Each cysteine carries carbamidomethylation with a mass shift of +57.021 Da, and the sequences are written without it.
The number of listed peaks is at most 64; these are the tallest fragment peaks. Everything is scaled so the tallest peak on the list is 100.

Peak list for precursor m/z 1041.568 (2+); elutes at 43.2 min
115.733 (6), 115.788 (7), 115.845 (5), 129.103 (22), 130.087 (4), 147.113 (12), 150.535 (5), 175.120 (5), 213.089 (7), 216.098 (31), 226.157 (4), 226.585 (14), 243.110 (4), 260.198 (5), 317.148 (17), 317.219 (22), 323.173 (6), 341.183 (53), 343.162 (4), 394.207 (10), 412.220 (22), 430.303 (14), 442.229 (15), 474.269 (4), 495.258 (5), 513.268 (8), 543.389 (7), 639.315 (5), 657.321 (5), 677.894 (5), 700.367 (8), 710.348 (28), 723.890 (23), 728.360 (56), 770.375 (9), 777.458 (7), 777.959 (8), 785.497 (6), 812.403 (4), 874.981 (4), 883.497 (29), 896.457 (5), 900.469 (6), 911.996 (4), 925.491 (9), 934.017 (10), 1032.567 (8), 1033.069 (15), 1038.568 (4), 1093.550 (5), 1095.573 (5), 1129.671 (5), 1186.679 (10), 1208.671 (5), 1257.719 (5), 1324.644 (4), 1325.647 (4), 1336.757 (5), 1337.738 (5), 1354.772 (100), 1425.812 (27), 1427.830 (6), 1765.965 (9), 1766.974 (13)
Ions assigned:
mz,ion
1354.772,y14
728.360,b7
341.183,int(PDK)
216.098,b2
883.497,y18++
710.348,b7-H2O
1425.812,y15
129.103,y1-H2O
412.220,int(PDKA)
317.219,y3
317.148,b3
442.229,int(TPDK)
1033.069,precursor-H2O++ 13C
430.303,y4
147.113,y1
1186.679,y12
934.017,y19++
770.375,b16++
777.959,y16++ 13C
700.367,a7
1032.567,precursor-H2O++
777.458,y16++
543.389,y5
213.089,int(PD)
785.497,y7
657.321,b6
639.315,b6-H2O
677.894,y14++
1337.738,y14-NH3
1129.671,y11
260.198,y2
896.457,b9
1257.719,y13
1336.757,y14-H2O
130.087,y1-NH3
243.110,int(NQ)
874.981,y18-NH3++
Sequence: SQTPDKAPAGGSSINQLLGIK (confident)
Modifications: none
Chemical formula: C89H152N26O31
Backbone bonds with an ion: 14 of 20
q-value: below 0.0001
Observed mass: 2081.121 Da
Order taken from the database: S1-Q2, P4-D5, G11-I14, N15-Q16

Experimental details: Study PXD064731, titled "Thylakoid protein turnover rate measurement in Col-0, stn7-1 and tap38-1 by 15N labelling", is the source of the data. Sample origin: Arabidopsis thaliana. Protease for the digest: trypsin. MS instrument: Orbitrap Exploris 240 | fragmentation: HCD.